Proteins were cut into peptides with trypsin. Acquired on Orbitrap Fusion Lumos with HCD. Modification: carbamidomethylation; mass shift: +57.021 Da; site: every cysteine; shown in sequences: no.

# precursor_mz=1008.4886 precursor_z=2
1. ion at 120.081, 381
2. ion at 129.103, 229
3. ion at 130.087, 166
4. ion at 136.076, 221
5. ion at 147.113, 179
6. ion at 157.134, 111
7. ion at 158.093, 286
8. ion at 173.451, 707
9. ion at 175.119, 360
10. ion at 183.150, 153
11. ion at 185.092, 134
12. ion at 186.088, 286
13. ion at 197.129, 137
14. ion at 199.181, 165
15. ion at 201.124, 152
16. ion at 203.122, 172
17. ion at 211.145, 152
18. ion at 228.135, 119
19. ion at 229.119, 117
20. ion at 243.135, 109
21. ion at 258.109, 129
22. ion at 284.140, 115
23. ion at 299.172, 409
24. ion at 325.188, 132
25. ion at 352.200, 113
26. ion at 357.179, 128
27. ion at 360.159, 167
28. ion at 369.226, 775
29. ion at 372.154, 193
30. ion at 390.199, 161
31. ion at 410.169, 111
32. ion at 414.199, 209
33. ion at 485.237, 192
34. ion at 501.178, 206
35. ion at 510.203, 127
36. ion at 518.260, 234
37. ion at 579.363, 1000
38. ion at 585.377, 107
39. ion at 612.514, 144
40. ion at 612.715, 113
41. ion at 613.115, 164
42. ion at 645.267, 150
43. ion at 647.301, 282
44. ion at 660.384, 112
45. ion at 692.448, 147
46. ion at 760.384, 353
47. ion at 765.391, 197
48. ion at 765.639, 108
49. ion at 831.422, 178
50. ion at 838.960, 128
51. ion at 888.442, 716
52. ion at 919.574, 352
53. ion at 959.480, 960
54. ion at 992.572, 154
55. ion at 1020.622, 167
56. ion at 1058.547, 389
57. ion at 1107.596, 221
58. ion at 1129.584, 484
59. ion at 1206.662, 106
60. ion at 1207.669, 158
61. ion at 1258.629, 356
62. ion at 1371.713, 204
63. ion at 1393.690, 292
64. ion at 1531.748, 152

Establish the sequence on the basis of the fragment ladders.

The neutral mass of the precursor (m/z 1008.4886, 2+) is 2014.963 Da.

y ions in order from the C-terminus, measured from water plus a proton (19.018):
y1 147.113: +128.095 = K
y3 390.199: +243.086 = a gap consistent with D + Q, or E + N, or G + W
y4 518.260: +128.061 = Q
y5 647.301: +129.041 = E
y6 760.384: +113.083 = L/I
y7 831.422: +71.038 = A
y8 888.442: +57.020 = G
y9 959.480: +71.038 = A
y10 1058.547: +99.067 = V
y11 1129.584: +71.037 = A
y12 1258.629: +129.045 = E
y13 1371.713: +113.084 = L/I
y14 1531.748: +160.035 = C(+57.02)
Gap from the last y ion to MH+: 484.22 = a stretch that the mass alone does not identify

b ladder from the N-terminus, baseline proton = 1.007:
b2 186.088: +185.081 = a gap consistent with A + N, or G + Q
b3 299.172: +113.084 = L/I
b4 414.199: +115.027 = D
b5 485.237: +71.038 = A
b6 645.267: +160.030 = C(+57.02)

From these steps alone: {185.081}LDACLEAVAGALEQ{243.086}K. Read L as L or I.

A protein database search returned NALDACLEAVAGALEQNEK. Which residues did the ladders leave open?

Gap 185.081 -> NA (185.080)
Gap 243.086 -> NE (243.086)
The whole peptide comes to 2014.963 Da, against 2014.963 measured.

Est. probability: 0.99
Explained peaks:
129.103	y1-H2O
130.087	y1-NH3
147.113	y1
158.093	a2
186.088	b2
201.124	int(LD-CO)
228.135	int(VAG)
229.119	int(LD)
243.135	int(LE)
258.109	int(EQ)
299.172	b3
372.154	int(EQN)
390.199	y3
414.199	b4
485.237	b5
518.260	y4
645.267	b6
647.301	y5
760.384	y6
831.422	y7
888.442	y8
959.480	y9
1058.547	y10
1129.584	y11
1258.629	y12
1371.713	y13
1531.748	y14